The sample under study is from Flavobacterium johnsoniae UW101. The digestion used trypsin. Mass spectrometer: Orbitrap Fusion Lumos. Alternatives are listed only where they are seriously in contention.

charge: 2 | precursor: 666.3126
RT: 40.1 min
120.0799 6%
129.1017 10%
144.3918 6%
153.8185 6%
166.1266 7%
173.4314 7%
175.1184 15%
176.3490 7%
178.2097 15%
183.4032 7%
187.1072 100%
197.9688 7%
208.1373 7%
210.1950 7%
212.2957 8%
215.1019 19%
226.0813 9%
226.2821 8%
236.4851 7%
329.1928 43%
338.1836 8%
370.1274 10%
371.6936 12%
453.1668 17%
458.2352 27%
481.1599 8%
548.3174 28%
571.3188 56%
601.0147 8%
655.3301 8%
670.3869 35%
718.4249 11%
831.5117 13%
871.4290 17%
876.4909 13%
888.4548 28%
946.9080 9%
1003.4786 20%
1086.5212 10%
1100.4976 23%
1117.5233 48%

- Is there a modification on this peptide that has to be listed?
  Yes; dioxidation on W5.

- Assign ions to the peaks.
  175.1184 is y1 | 329.1928 is y3 | 458.2352 is y4 | 571.3188 is y5 | 670.3869 is y6 | 888.4548 is y7 | 1003.4786 is y8 | 1117.5233 is y9 | 215.1019 is b2 | 871.4290 is y7-17 | 1100.4976 is y9-17 | 187.1072 is a2

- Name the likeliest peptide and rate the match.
  DVNDW[Dioxidation]VIEGPR (prob. 90%)